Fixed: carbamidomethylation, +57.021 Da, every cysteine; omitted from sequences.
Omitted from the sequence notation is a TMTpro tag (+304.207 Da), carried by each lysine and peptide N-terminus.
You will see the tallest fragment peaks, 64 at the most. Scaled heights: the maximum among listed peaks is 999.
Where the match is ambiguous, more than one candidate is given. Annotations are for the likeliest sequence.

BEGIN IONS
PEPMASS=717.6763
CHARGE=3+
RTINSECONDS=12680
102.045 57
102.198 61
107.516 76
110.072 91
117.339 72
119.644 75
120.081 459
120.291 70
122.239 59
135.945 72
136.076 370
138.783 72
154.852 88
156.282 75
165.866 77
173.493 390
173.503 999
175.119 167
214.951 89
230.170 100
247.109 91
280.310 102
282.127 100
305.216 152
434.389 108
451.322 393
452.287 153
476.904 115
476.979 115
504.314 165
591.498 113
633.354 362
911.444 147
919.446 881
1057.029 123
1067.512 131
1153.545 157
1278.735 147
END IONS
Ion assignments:
ion	m/z
y1+ +R	175.119
y7+	919.446
y9+ +SF	1153.545
b2+ +AQ	504.314
b3+ +E	633.354
b5+ +YD	911.444
immonium F	120.081
immonium Y	136.076
intact tag	305.216
Top candidate: AQEYDSSFPNWEFAR
ID confidence: 0.90
PTMs: only the fixed ones
Explained intensity: 40%
Backbone bonds with an ion: 6 of 14
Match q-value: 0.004
From protein: Kinesin-like protein KIF2C (Kif2c, Q922S8)
Residues: 216-230
Species: Mus musculus
Precursor neutral mass: 2150.007 Da
Order not shown by the fragments: A1-Q2, Y4-D5, S7-F8, P9-A14

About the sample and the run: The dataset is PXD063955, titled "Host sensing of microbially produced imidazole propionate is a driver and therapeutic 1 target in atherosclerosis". The biological source of the sample is Mus musculus. Digestion: trypsin. For these measurements the instrument was Orbitrap Fusion and fragmentation was done by HCD.